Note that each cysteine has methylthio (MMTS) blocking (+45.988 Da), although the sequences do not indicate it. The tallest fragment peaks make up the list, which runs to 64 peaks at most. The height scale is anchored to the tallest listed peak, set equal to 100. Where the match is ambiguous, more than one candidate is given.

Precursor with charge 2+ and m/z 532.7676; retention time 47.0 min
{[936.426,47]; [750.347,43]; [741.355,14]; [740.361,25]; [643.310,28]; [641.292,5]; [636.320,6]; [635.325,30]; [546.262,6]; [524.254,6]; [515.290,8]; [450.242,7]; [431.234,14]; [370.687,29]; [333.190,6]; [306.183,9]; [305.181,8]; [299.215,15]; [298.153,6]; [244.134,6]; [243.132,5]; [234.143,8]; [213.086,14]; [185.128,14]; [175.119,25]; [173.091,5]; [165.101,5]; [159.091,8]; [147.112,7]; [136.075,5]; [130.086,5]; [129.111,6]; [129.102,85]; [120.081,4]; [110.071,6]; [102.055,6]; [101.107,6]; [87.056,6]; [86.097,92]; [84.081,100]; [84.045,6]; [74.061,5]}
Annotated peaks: 84.045 (Imm-Q-NH3), 84.081 (Imm-K-NH3), 101.107 (a1+), 120.081 (Imm-F), 159.091 (Imm-W), 175.119 (y1+), 298.153 (b2-NH3+), 450.242 (y3+), 524.254 (precursor-NH3++), 635.325 (y5+), 750.347 (y6+), 936.426 (y7+)
Putative IDs:
1. KWDGQQFR, 99%
Molecular formula: C48H69N15O13; Theoretical neutral mass: 1063.5199 Da; Precursor error: +0.7 ppm; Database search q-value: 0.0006; Stretches of unproven order: G4-Q5, Q6-F7

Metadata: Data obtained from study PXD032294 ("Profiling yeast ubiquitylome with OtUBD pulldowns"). Organism: Saccharomyces cerevisiae. Experimental condition: material: whole cell lysate, affinity pulldown eluate; medium: YPD; time: mid-exponential phase. Proteins were cut into peptides with trypsin. Spectra were acquired on Q Exactive.